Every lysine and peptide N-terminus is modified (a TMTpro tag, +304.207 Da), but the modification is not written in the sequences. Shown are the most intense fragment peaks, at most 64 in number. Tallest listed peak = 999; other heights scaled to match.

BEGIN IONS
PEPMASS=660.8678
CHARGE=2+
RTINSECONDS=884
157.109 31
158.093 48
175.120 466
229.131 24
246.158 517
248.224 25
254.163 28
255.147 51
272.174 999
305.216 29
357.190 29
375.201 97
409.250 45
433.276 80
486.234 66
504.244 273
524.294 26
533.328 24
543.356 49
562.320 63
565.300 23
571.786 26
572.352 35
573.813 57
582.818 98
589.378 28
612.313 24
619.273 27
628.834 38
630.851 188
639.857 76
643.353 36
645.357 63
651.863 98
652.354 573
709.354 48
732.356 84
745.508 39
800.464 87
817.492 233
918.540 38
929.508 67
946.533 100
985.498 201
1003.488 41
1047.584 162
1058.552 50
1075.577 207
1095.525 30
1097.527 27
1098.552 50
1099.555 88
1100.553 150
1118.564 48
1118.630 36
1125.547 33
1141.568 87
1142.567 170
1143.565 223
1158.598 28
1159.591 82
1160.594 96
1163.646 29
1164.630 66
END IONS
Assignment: QRLDEEAR (high)
Chemical formula: C48[13C]7H94N16[15N]2O19; Share of listed intensity explained: 51%; Cleavages seen: 7 of 7; Protein: Neurofilament heavy polypeptide (Nefh, P19246); Position in protein: 181-188; Protein's organism: Mus musculus; Measured neutral mass: 1319.721 Da
Marked peaks: 652.35 (prec-NH3²⁺), 246.16 (y2), 175.12 (y1), 504.24 (y4), 817.49 (b4), 1075.58 (b6), 1047.58 (a6), 946.53 (b5), 651.86 (prec-H2O²⁺), 375.20 (y3), 800.46 (b4-NH3), 732.36 (y6), 433.28 (b1), 929.51 (b5-NH3), 486.23 (y4-H2O), 573.81 (b7²⁺), 1058.55 (b6-NH3), 158.09 (y1-NH3), 409.25 (b4²⁺), 918.54 (a5), 572.35 (b2-NH3), 157.11 (y1-H2O), 357.19 (y3-H2O), 305.22 (whole tag), 589.38 (b2), 619.27 (y5), 229.13 (y2-NH3), 565.30 (b7-NH3²⁺)

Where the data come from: Biological source: Mus musculus. Experimental condition: run type: fraction series; material: hippocampus; fraction: 20. The digesting enzyme was trypsin. Spectra from Orbitrap Exploris 480, fragmentation method HCD.